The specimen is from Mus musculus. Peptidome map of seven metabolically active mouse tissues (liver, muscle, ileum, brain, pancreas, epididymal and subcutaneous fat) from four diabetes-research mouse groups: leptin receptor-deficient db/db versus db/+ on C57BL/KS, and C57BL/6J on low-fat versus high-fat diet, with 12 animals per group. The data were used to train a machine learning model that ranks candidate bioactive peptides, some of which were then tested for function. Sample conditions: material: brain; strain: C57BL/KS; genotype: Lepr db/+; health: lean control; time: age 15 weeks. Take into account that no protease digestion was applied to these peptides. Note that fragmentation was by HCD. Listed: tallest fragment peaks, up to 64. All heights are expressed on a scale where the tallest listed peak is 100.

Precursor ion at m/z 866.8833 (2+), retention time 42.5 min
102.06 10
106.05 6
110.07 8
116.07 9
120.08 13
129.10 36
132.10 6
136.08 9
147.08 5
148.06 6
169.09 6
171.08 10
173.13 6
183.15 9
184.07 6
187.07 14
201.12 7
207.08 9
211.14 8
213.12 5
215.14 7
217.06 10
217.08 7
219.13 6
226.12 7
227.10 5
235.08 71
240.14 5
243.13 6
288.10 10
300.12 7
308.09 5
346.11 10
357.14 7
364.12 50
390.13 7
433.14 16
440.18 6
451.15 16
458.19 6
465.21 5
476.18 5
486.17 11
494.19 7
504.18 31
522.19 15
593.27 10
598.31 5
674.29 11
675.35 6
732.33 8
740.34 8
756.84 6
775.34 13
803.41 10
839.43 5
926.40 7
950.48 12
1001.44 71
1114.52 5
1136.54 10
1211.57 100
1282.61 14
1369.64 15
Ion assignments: 1211.57 is y11 | 1001.44 is y9 | 235.08 is b2 | 364.12 is b3 | 504.18 is b5-H2O | 433.14 is b4-H2O | 451.15 is b4 | 522.19 is b5 | 1369.64 is y13 | 1282.61 is y12 | 187.07 is y2-H2O | 775.34 is y7 | 120.08 is imm(F) | 674.29 is y6 | 346.11 is b3-H2O | 171.08 is b2-CH4SO | 217.06 is b2-H2O | 102.06 is imm(E) | 593.27 is internal-PETHQ | 207.08 is a2 | 183.15 is internal-PL-CO | 740.34 is internal-PETHQF | 732.33 is b7 | 110.07 is imm(H) | 211.14 is internal-PL | 217.08 is internal-SE | 494.19 is a5 | 300.12 is b3-CH4SO | 458.19 is b5-CH4SO | 675.35 is internal-PLPETH | 1114.52 is y10 | 227.10 is internal-PE | 465.21 is internal-PETH
Best match: M(ox)SESAPLPETHQFGEG (0.99)
Mods: oxidation on M1; Theoretical neutral mass: 1731.7410 Da; Precursor mass error: +6.4 ppm; Share of listed intensity explained: 71%; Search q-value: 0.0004; Protein: Neurosecretory protein VGF (Vgf, Q0VGU4); Location: 238-253; Precursor neutral mass: 1731.752 Da